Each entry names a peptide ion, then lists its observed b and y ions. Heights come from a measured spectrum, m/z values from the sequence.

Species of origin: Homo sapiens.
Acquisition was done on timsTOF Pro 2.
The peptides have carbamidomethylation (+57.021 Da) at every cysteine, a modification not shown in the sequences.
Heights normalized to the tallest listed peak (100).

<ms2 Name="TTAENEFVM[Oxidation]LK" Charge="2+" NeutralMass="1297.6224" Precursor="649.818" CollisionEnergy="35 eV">
<mz>203.103 260.197 274.140 403.182 407.232 506.301 517.225 646.268 653.369 782.412 896.455 1025.497 1039.440 1096.534 1197.582</mz>
<intensity>37 84 62 54 100 53 66 34 60 31 56 78 37 78 35</intensity>
<ion>"b2" "y2" "b3" "b4" "y3" "y4" "b5" "b6" "y5" "y6" "y7" "y8" "b9" "y9" "y10"</ion>
</ms2>

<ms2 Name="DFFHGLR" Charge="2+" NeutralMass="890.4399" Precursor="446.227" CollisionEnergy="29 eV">
<mz>263.103 288.203 345.224 482.283 547.230 629.352</mz>
<intensity>22 17 24 100 17 32</intensity>
<ion>"b2" "y2" "y3" "y4" "b4" "y5"</ion>
</ms2>

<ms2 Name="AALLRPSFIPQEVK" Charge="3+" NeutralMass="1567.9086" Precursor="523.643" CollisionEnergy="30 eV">
<mz>246.181 357.213 375.224 474.263 503.282 525.351 600.335 600.840 657.382 662.375 709.436 713.924 749.443 856.504 860.488 969.588 1044.572</mz>
<intensity>31 52 24 61 29 38 71 22 89 14 26 100 48 47 19 30 22</intensity>
<ion>"y2" "y6++" "y3" "y8++" "y4" "b5" "y5" "y10++" "y11++" "b12++" "b7" "y12++" "y13++" "b8" "y7" "b9" "y9"</ion>
</ms2>

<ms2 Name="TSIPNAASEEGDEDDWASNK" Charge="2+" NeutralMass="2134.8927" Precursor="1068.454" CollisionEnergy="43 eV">
<mz>348.188 419.225 513.267 584.304 655.341 720.331 742.373 835.358 871.416 1000.458 1136.449 1481.566 1552.603 1623.641</mz>
<intensity>59 75 88 70 46 100 94 78 76 65 53 7 59 70</intensity>
<ion>"y3" "y4" "b5" "b6" "b7" "y6" "b8" "y7" "b9" "b10" "y10" "y13" "y14" "y15"</ion>
</ms2>